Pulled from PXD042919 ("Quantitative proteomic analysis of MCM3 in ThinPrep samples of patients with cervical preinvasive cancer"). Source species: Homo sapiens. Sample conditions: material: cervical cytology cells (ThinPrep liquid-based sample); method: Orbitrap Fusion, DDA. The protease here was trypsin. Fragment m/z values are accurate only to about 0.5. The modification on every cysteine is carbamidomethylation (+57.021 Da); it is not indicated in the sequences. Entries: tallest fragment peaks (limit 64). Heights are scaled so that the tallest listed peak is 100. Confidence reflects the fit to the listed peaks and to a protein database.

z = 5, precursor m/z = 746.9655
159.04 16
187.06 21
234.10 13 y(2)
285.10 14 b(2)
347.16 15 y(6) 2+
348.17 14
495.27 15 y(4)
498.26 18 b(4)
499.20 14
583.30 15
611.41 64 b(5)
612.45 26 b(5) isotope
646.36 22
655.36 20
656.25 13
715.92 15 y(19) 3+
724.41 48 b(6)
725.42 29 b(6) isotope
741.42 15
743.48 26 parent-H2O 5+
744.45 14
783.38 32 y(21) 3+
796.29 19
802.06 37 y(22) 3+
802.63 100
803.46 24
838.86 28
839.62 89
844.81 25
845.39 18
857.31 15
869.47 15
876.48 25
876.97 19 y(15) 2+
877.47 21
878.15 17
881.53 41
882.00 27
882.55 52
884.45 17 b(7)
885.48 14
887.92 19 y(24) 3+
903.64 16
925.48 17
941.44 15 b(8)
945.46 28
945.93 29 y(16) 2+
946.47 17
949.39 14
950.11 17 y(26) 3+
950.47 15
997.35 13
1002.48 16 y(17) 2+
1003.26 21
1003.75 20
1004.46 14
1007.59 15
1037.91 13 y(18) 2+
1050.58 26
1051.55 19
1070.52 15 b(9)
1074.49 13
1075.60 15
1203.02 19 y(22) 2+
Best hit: FHVNLLCGEEQGSDAALHFNPRLDTSEVVFNSK
Est. probability: 99%
Modifications: only the fixed ones
Bonds covered: 17 of 32
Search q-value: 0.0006
Organism: Homo sapiens
Order not fixed by the main ion series: F1-H2, V3-N4, E10-Q11, S13-D14, F19-E27, F30-N31, S32-K33